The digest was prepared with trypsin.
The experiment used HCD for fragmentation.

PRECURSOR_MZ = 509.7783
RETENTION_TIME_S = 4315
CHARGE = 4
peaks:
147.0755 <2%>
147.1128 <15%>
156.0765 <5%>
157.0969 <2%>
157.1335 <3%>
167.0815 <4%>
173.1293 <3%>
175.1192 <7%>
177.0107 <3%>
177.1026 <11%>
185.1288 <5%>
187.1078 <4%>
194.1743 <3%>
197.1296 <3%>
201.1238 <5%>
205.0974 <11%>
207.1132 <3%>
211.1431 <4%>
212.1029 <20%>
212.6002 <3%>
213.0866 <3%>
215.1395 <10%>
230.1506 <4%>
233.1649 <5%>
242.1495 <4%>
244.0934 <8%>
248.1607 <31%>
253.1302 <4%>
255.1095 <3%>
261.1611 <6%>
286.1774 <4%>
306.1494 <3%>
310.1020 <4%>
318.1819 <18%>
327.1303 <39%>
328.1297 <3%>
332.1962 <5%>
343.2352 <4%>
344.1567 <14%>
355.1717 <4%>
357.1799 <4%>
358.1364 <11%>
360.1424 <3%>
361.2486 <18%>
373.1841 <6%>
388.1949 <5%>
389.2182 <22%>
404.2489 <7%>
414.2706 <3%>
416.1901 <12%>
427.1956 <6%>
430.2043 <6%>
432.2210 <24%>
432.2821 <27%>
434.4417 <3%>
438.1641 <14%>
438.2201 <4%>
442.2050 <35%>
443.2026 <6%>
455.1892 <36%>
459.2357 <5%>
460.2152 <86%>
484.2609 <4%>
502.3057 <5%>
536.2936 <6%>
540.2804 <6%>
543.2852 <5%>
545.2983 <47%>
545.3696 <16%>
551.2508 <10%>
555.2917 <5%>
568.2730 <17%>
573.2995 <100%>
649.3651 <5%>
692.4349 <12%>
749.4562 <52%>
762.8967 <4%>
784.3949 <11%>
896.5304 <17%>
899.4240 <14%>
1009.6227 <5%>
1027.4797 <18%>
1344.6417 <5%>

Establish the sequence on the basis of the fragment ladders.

Since the precursor at m/z 509.7783 has charge 4+, its neutral mass is 2035.084 Da.

The y ladder begins at 19.018 (water plus a proton) and is read from the C-terminus:
y1 147.1128: +128.0950 = K
y2 248.1607: +101.0479 = T
y3 361.2486: +113.0879 = L/I
y4 432.2821: +71.0335 = A
y5 545.3696: +113.0875 = L/I
y6 692.4349: +147.0653 = F
y7 749.4562: +57.0213 = G
y8 896.5304: +147.0742 = F
MH+ - last y ion: 1139.56 = an unread stretch

From a start of one proton (1.007), the b ions read from the N-terminal end:
b? 373.1841: +372.1768 = possibly W + W
b? 460.2152: +87.0311 = S
b? 573.2995: +113.0843 = L/I
b? 784.3949: +211.0954 = a mass that would fit N + P
b? 899.4240: +115.0291 = D
b? 1027.4797: +128.0557 = Q

Given the precursor mass, the b ion at 1027.4797 and the y ion at 896.5304 break bonds that are 113.09 apart: L/I

From these steps alone: <372.1768>SL<211.0954>DQLFGFLALTK. I and L are not distinguished.

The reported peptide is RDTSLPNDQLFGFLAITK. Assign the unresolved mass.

372.1768: RDT, 372.176 by calculation
211.0954: PN, 211.096 by calculation
Peptide mass: 2035.074 Da (calculated).

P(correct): 99%
Peak assignments: y1 = 147.11, y2 = 248.16, y3 = 361.25, y4 = 432.28, y5 = 545.37, y6 = 692.43, y7 = 749.46, y8 = 896.53, b3 = 373.18, b4 = 460.22, b5 = 573.30, b7 = 784.39, b8 = 899.42, b9 = 1027.48, y2-H2O = 230.15, y3-H2O = 343.24, y4-H2O = 414.27, b2-NH3 = 255.11, b3-H2O = 355.17, b4-H2O = 442.21, b5-H2O = 555.29, a4 = 432.22, int. LA-CO = 157.13, int. SL-CO = 173.13, int. FG-CO = 177.10, int. LA = 185.13, int. IT-H2O = 197.13, int. SL = 201.12, int. FG = 205.10, int. LP = 211.14, int. PN = 212.10, int. IT = 215.14, int. LF-CO = 233.16, int. QL = 242.15, int. DQ = 244.09, int. LF = 261.16, int. AIT = 286.18, int. LFG = 318.18, int. PND = 327.13, int. FLA = 332.20, int. DQL = 357.18, int. NDQ = 358.14, int. QLF = 389.22, int. PNDQ = 455.19, int. PNDQL = 568.27